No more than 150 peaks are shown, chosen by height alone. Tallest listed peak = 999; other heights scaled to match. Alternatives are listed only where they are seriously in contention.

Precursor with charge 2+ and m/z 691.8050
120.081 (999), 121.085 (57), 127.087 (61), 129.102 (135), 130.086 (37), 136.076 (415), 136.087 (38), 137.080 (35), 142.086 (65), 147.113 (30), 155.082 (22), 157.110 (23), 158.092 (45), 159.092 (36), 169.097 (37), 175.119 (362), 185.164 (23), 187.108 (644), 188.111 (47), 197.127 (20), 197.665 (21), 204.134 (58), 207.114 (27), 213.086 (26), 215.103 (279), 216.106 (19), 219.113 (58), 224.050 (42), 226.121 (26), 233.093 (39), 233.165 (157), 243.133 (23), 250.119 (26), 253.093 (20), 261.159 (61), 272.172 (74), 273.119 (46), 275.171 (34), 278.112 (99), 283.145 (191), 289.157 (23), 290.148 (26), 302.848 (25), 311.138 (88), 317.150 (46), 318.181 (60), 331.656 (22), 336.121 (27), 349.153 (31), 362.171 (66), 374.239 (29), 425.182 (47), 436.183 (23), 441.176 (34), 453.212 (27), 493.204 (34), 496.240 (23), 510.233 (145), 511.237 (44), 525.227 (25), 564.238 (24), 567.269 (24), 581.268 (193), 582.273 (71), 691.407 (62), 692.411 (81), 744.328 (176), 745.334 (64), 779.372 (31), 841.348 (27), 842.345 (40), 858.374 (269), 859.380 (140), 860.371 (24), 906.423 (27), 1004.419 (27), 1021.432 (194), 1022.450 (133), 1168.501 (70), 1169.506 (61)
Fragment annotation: 120.08 is immonium F | 121.09 is immonium F isotope | 136.08 is immonium Y | 137.08 is immonium Y isotope | 158.09 is y1-NH3 | 175.12 is y1 | 187.11 is a2 | 188.11 is a2 isotope | 215.10 is b2 | 216.11 is b2 isotope | 250.12 is int. YN-CO | 273.12 is y2-NH3 | 278.11 is int. YN | 283.15 is int. FY-CO | 290.15 is y2 | 311.14 is int. FY | 336.12 is int. GYD | 349.15 is int. NYA | 362.17 is b3 | 425.18 is int. FYN | 436.18 is y3-NH3 | 441.18 is int. YNY | 453.21 is y3 | 493.20 is y4-NH3 | 510.23 is y4 | 511.24 is y4 isotope | 525.23 is b4 | 564.24 is y5-NH3 | 581.27 is y5 | 582.27 is y5 isotope | 744.33 is y6 | 745.33 is y6 isotope | 841.35 is y7-NH3 | 858.37 is y7 | 859.38 is y7 isotope | 1004.42 is y8-NH3 | 1021.43 is y8 | 1168.50 is y9 | 1169.51 is y9 isotope
Shortlist:
1. (fo)-SVFYNYAGYDR	80%
2. S(fo)VFYNYAGYDR	10%
The peaks do not settle the modification site.

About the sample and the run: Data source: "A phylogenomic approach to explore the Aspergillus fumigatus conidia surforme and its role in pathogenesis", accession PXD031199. Sample conditions: material: conidial surface peptides (trypsin shaving); medium: potato dextrose agar. Enzyme used for proteolysis: trypsin. MS used: Q Exactive HF.